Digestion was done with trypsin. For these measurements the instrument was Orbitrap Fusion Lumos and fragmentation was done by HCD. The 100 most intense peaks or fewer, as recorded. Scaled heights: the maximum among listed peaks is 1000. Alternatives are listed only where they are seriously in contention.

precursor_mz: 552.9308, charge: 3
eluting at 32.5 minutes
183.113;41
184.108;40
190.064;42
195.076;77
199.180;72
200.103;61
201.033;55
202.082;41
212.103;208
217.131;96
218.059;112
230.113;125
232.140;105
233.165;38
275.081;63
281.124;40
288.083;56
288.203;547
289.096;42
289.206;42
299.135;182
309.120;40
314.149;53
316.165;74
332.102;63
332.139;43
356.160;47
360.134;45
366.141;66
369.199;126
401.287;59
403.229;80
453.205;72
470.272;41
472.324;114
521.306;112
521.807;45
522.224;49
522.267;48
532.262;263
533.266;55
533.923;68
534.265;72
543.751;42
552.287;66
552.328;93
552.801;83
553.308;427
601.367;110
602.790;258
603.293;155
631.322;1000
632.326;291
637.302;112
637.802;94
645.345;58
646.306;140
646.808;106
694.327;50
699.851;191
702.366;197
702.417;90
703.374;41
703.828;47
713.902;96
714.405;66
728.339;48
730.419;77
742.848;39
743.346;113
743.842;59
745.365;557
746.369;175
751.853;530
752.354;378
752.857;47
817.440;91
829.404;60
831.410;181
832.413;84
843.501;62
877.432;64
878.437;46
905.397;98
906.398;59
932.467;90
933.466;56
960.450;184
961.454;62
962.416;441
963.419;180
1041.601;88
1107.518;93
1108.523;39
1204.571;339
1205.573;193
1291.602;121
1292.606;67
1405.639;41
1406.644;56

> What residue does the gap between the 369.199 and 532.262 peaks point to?
Between the peaks lies a gap of 163.063, matching tyrosine (Y), for which the residue mass is 163.063.

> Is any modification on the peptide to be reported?
No modifications to list.

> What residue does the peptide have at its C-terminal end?
R, that is, arginine.

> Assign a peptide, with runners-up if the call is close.
  GPPNSPFEEGIYHGR | 0.99

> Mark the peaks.
232.14: y2 | 281.12: int. PNS-H2O | 299.14: int. PNS | 369.20: y3 | 453.21: b5 | 532.26: y4 | 533.27: y4 isotope | 533.92: y14+++ | 602.79: y10++ | 603.29: y10++ isotope | 637.30: y11-H2O++ | 637.80: y11-H2O++ isotope | 645.35: y5 | 646.31: y11++ | 646.81: y11++ isotope | 694.33: y12-H2O++ | 702.37: y6 | 703.37: y6 isotope | 742.85: y13-H2O++ | 743.35: y13-NH3++ | 743.84: y13-NH3++ isotope | 751.85: y13++ | 752.35: y13++ isotope | 752.86: y13++ 2nd isotope | 831.41: y7 | 832.41: y7 isotope | 960.45: y8 | 961.45: y8 isotope | 1107.52: y9 | 1108.52: y9 isotope | 1204.57: y10 | 1205.57: y10 isotope | 1291.60: y11 | 1292.61: y11 isotope | 1405.64: y12 | 1406.64: y12 isotope